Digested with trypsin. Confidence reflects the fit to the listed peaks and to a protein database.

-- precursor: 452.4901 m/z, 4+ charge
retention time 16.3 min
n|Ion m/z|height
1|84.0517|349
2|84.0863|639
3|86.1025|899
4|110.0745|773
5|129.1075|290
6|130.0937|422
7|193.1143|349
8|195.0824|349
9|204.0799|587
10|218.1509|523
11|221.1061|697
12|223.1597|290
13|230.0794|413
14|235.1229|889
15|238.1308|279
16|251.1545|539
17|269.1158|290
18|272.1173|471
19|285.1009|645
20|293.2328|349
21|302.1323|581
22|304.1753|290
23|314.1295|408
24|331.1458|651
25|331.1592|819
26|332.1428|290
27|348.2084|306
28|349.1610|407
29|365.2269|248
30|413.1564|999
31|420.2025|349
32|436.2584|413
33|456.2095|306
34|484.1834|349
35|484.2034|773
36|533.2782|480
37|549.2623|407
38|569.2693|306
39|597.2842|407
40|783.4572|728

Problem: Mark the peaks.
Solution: y2 +AK (218.1509) | y3 +F (365.2269) | y4 +A (436.2584) | y7 +PHL (783.4572) | b2 +HM(ox) (285.1009) | b3 +Q (413.1564) | b4 +A (484.2034) | b5 +L (597.2842) | b11+++ (420.2025) | b2-CH4SO (221.1061) | b3-CH4SO (349.1610) | b5-CH4SO (533.2782) | a1 (110.0745) | a4 (456.2095) | PHL internal (348.2084)

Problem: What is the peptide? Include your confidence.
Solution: HM(ox)QALVVDNPHLAFAK 0.99

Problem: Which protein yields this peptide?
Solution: UDP-3-O-acylglucosamine N-acyltransferase (lpxD, A0A7G1HLR7, Helicobacter pylori), residues 69 to 84.

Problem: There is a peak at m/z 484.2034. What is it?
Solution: The ion observed at m/z 484.2034 is b4. It represents the first 4 residues (HMQA), charge 1+.